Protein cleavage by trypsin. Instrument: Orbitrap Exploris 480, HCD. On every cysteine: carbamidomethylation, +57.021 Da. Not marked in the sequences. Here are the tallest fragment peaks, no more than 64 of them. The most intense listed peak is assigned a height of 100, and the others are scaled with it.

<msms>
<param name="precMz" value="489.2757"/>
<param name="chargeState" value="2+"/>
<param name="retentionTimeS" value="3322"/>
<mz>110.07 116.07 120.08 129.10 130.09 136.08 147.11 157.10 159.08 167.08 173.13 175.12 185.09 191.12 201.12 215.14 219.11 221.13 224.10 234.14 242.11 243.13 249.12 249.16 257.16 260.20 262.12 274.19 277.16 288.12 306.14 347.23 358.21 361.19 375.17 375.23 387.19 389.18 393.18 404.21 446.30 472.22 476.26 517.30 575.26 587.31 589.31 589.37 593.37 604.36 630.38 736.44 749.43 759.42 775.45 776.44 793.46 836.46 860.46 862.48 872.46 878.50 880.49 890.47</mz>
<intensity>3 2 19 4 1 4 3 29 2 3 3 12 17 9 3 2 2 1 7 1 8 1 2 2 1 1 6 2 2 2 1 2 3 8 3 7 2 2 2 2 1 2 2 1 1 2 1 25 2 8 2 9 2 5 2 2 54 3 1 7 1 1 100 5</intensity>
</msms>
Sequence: PSGFTITVR (secure, 99%)
Modifications: none; Elemental formula: C44H72N12O13; Calculated monoisotopic mass: 976.5342 Da; Error: +2.7 ppm; Intensity explained: 77%; Bonds covered: 7 of 8; Observed mass: 976.537 Da; Residues whose order the peaks leave open: T5-I6
Fragment ions: 120.08 is Imm-F, 157.10 is a2+, 167.08 is b2-H2O+, 173.13 is internal-TV-CO, 175.12 is y1+, 185.09 is b2+, 201.12 is internal-TV, 215.14 is internal-TI, 221.13 is internal-FT-CO, 224.10 is b3-H2O+, 242.11 is b3+, 249.12 is internal-FT, 257.16 is y2-NH3+, 274.19 is y2+, 306.14 is internal-GFT, 358.21 is y3-NH3+, 361.19 is a4+, 375.23 is y3+, 389.18 is b4+, 393.18 is internal-SGFT, 472.22 is b5-H2O+, 589.37 is y5+, 736.44 is y6+, 775.45 is y7-H2O+, 793.46 is y7+, 862.48 is y8-H2O+, 880.49 is y8+